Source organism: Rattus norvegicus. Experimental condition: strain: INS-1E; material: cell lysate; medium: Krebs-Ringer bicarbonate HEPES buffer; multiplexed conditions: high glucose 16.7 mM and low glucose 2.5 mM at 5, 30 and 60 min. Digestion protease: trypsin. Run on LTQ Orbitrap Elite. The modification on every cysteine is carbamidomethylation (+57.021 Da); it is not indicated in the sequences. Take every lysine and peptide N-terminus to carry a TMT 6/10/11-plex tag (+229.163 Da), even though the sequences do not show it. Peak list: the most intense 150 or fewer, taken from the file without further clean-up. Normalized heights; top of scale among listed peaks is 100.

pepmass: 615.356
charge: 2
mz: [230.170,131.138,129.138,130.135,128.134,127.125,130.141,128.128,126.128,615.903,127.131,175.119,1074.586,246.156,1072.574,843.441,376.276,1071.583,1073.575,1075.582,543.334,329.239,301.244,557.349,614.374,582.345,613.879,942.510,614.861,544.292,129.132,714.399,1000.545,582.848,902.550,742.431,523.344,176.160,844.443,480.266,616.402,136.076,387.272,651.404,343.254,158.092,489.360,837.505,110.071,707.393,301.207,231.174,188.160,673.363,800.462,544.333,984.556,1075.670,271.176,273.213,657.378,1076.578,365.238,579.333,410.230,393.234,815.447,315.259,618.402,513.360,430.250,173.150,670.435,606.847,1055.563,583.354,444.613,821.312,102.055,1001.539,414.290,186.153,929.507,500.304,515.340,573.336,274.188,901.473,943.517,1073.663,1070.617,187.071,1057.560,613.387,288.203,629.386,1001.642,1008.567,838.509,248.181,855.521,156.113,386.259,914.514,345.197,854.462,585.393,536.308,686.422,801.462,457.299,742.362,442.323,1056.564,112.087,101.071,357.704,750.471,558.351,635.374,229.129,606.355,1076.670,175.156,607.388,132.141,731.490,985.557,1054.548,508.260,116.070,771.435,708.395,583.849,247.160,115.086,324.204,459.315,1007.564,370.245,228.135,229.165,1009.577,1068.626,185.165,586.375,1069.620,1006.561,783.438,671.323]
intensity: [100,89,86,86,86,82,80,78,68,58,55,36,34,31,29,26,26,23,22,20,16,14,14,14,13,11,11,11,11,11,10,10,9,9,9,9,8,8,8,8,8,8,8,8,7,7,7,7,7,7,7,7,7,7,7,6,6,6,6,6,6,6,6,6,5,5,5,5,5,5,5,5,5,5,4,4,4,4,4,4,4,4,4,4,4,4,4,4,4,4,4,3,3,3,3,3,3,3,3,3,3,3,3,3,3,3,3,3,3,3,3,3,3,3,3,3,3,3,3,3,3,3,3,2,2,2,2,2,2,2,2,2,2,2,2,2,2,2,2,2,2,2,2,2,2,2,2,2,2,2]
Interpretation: AENLGEVLR (99%)
Formula: C50[13C]4H93N14[15N]O17 | Monoisotopic mass: 1228.6978 Da | Intensity explained: 59% | Bonds covered: 8 of 8 | Observed mass: 1228.697 Da | Order not fixed by the main ion series: none
Marked peaks: intact tag = 230.17, tag reporter = 131.14, tag reporter = 129.14, tag reporter = 130.14, tag reporter = 128.13, tag reporter = 127.13, tag reporter = 130.14, tag reporter = 128.13, tag reporter = 126.13, tag reporter = 127.13, y1+ = 175.12, b6+ = 843.44, b7+ = 942.51, b3+ = 544.29, tag reporter = 129.13, b5+ = 714.40, b6+ M+1 = 844.44, y3+ = 387.27, y1-NH3+ = 158.09, b1+ = 301.21, intact tag M+1 = 231.17, y7+ = 800.46, y2-NH3+ = 271.18, a1+ = 273.21, b4+ = 657.38, a6+ = 815.45, b2+ = 430.25, p-NH3++ = 606.85, immonium E = 102.06, y8+ = 929.51, y5+ = 573.34, b7+ M+1 = 943.52, y2+ = 288.20, a4+ = 629.39, a7+ = 914.51, y6+ = 686.42, y7+ M+1 = 801.46, immonium R-NH3 = 112.09, p-H2O++ = 606.36, tag reporter M+1 = 132.14, y3-NH3+ = 370.25, y7-NH3+ = 783.44